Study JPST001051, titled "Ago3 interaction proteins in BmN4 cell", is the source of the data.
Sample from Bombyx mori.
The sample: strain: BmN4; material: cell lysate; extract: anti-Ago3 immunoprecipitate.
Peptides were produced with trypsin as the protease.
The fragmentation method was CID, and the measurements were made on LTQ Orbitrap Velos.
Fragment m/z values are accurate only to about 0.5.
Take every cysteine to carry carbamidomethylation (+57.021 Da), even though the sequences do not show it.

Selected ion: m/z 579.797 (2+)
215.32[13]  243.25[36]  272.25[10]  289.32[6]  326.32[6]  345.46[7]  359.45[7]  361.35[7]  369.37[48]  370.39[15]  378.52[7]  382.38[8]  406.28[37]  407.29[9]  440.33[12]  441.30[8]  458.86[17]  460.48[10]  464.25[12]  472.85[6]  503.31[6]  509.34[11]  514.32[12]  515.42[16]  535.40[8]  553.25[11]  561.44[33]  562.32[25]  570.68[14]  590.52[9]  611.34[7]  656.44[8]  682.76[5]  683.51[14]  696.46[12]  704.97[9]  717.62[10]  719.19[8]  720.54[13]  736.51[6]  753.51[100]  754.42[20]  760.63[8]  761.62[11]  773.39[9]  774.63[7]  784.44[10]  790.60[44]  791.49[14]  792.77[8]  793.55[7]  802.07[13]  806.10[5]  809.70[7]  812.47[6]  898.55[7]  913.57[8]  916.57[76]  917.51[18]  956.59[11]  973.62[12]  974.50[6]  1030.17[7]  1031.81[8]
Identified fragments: 272.25 (y2 +PR); 369.37 (y3 +P); 440.33 (y4 +A); 656.44 (y6 +TD); 753.51 (y7 +P); 916.57 (y8 +Y); 458.86 (y8++); 243.25 (b2 +LE); 406.28 (b3 +Y); 503.31 (b4 +P); 790.60 (b7 +TDA); 736.51 (y7-NH3); 898.55 (y8-H2O); 215.32 (a2); 956.59 (a9); 370.39 (y3 13C); 407.29 (b3 13C); 754.42 (y7 13C); 791.49 (b7 13C); 917.51 (y8 13C)
Rank 1: LEYPTDAPPR, probability 0.99
Modified residues: none | Formula: C52H79N13O17 | Monoisotopic mass: 1157.5717 Da | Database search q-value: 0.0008